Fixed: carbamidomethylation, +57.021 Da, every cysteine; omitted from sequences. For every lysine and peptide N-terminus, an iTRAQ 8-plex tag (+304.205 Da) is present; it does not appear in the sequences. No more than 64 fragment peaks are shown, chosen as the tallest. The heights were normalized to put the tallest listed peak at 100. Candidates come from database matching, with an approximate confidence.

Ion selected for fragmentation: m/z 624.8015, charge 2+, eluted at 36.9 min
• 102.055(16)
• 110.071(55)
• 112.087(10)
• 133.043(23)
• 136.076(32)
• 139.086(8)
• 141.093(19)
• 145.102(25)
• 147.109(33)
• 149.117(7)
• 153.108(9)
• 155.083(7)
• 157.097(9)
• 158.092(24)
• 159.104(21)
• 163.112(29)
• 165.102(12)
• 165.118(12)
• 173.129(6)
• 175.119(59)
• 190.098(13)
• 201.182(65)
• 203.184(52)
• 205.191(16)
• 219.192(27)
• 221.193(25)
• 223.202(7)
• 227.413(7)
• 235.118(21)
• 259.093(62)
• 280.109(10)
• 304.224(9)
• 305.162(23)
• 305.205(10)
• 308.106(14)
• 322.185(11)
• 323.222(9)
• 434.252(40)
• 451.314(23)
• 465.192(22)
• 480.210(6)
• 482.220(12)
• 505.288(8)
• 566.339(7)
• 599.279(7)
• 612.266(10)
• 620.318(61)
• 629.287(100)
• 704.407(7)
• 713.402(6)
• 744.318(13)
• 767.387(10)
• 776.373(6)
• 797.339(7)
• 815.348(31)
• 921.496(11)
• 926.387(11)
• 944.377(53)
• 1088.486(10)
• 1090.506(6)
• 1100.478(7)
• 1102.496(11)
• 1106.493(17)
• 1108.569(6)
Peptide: EADFCFR
Certainty: confident
Other contenders: none close
Chemical formula: C48[13C]7H81N14[15N]O16S
Calculated monoisotopic mass: 1247.5912 Da
Precursor mass error: -2.2 ppm
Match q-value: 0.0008
Interpreted peaks:
• 102.055(16) [immonium E]
• 110.071(55) [n/a]
• 112.087(10) [immonium R-NH3]
• 133.043(23) [immonium C(cam)]
• 136.076(32) [n/a]
• 139.086(8) [n/a]
• 141.093(19) [n/a]
• 145.102(25) [n/a]
• 147.109(33) [n/a]
• 149.117(7) [n/a]
• 153.108(9) [n/a]
• 155.083(7) [n/a]
• 157.097(9) [n/a]
• 158.092(24) [y1-NH3]
• 159.104(21) [n/a]
• 163.112(29) [n/a]
• 165.102(12) [n/a]
• 165.118(12) [n/a]
• 173.129(6) [n/a]
• 175.119(59) [y1]
• 190.098(13) [n/a]
• 201.182(65) [n/a]
• 203.184(52) [n/a]
• 205.191(16) [n/a]
• 219.192(27) [n/a]
• 221.193(25) [n/a]
• 223.202(7) [n/a]
• 227.413(7) [n/a]
• 235.118(21) [n/a]
• 259.093(62) [n/a]
• 280.109(10) [n/a]
• 304.224(9) [n/a]
• 305.162(23) [y2-NH3]
• 305.205(10) [n/a]
• 308.106(14) [n/a]
• 322.185(11) [y2]
• 323.222(9) [n/a]
• 434.252(40) [b1]
• 451.314(23) [n/a]
• 465.192(22) [y3-NH3]
• 480.210(6) [n/a]
• 482.220(12) [y3]
• 505.288(8) [b2]
• 566.339(7) [n/a]
• 599.279(7) [n/a]
• 612.266(10) [y4-NH3]
• 620.318(61) [b3]
• 629.287(100) [y4]
• 704.407(7) [n/a]
• 713.402(6) [n/a]
• 744.318(13) [y5]
• 767.387(10) [b4]
• 776.373(6) [n/a]
• 797.339(7) [y6-H2O]
• 815.348(31) [y6]
• 921.496(11) [n/a]
• 926.387(11) [n/a]
• 944.377(53) [n/a]
• 1088.486(10) [n/a]
• 1090.506(6) [n/a]
• 1100.478(7) [n/a]
• 1102.496(11) [n/a]
• 1106.493(17) [n/a]
• 1108.569(6) [n/a]

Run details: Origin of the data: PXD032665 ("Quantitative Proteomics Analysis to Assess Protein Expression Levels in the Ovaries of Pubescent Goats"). The specimen is from Capra hircus. Experimental condition: strain: Anhui white goat; material: ovary; itraq mix: prepubertal and pubertal ovaries. enzyme=trypsin. Instrument | Q Exactive HF.